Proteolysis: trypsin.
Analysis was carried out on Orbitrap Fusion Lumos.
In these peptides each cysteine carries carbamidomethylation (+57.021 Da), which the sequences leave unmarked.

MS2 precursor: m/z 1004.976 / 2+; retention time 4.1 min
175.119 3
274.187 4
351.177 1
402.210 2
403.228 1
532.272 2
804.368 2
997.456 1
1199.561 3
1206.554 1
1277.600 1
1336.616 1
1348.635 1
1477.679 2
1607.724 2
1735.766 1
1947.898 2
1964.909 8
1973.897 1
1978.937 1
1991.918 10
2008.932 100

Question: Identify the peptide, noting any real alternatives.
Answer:
* TGSRPSSHGGGGPAAAEEEVR, firm

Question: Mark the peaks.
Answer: 2008.932 precursor, 274.187 y2, 175.119 y1, 1199.561 y13, 1607.724 y17, 804.368 y17^2, 402.210 b4, 532.272 y4, 1477.679 b17, 1206.554 b14, 403.228 y3, 1336.616 y14, 1348.635 b16, 1735.766 b19, 1277.600 b15

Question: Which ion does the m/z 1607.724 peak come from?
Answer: Identity of m/z 1607.724: y17 - the last 17 residues (PSSHGGGGPAAAEEEVR), charge 1+.

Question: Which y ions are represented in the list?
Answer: y1, y2, y3, y4, y13, y14 and y17.